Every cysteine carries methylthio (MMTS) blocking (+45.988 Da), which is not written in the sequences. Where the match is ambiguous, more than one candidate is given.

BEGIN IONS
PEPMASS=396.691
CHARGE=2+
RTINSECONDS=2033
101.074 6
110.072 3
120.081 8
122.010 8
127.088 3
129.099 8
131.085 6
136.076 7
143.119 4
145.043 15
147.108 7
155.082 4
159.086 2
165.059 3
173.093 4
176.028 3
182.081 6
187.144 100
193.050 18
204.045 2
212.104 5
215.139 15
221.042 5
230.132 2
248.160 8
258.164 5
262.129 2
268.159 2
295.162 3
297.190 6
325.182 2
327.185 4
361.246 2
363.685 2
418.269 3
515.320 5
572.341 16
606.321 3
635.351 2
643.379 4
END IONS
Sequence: CAGPGLTK
Assignment confidence: almost certain
Modified residues: only the fixed ones | Formula: C32H57N9O10S2 | Precursor neutral mass: 791.367 Da
Fragment annotation: 122.010 a1, 193.050 a2, 212.104 internal-GPG, 221.042 b2, 248.160 y2, 258.164 y5++, 361.246 y3, 418.269 y4, 515.320 y5, 572.341 y6, 643.379 y7

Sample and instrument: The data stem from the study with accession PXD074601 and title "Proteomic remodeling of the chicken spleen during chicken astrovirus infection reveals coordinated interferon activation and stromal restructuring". Sample: Gallus gallus. Conditions of this sample: strain: specific-pathogen-free White Leghorn; material: spleen; time: 4 days post-infection. Proteolysis was carried out with trypsin. MS instrument: Q Exactive.